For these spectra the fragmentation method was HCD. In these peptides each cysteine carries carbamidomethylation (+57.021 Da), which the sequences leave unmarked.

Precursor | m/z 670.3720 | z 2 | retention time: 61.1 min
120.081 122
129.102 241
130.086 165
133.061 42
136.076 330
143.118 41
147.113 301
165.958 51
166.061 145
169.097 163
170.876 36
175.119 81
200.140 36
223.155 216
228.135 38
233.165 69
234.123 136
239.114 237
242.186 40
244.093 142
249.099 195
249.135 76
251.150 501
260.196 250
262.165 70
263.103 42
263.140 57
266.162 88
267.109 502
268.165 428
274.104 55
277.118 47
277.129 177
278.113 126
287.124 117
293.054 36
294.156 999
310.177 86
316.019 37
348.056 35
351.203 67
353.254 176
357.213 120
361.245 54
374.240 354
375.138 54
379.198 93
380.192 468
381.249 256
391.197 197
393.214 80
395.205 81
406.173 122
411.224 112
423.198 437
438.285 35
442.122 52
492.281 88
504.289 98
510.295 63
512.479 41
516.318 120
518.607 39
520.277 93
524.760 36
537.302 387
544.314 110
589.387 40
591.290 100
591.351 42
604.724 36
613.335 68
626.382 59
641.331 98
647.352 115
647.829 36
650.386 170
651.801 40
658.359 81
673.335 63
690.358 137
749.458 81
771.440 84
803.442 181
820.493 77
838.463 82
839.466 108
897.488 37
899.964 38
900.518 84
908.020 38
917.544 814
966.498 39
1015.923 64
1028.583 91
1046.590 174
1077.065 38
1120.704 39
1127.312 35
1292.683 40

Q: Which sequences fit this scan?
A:
  [Carbamyl]-LHEPAVLYNLK [99%]

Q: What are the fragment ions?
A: [(129.102, "a1"), (130.086, "y1-NH3"), (136.076, "Y immonium"), (147.113, "y1"), (169.097, "internal-PA"), (200.140, "internal-NL-CO"), (228.135, "internal-NL"), (239.114, "internal-HE-CO"), (242.186, "y2-H2O"), (249.099, "internal-HE-H2O"), (260.196, "y2"), (266.162, "a2"), (267.109, "internal-HE"), (268.165, "internal-PAV"), (278.113, "internal-YN"), (294.156, "b2"), (357.213, "y3-NH3"), (374.240, "y3"), (381.249, "internal-PAVL"), (391.197, "internal-LYN"), (393.214, "b7-H2O^2"), (395.205, "a3"), (423.198, "b3"), (520.277, "y4-NH3"), (537.302, "y4"), (544.314, "internal-PAVLY"), (591.290, "b5"), (650.386, "y5"), (658.359, "internal-PAVLYN"), (690.358, "b6"), (749.458, "y6"), (803.442, "b7"), (820.493, "y7"), (900.518, "y8-NH3"), (917.544, "y8"), (966.498, "b8"), (1028.583, "y9-H2O"), (1046.590, "y9")]

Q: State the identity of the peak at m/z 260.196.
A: The ion y2 accounts for m/z 260.196: the last 2 residues (LK), charge 1+.

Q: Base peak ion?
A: The peak at m/z 294.156 comes from b2, that is, the first 2 residues (LH), charge 1+.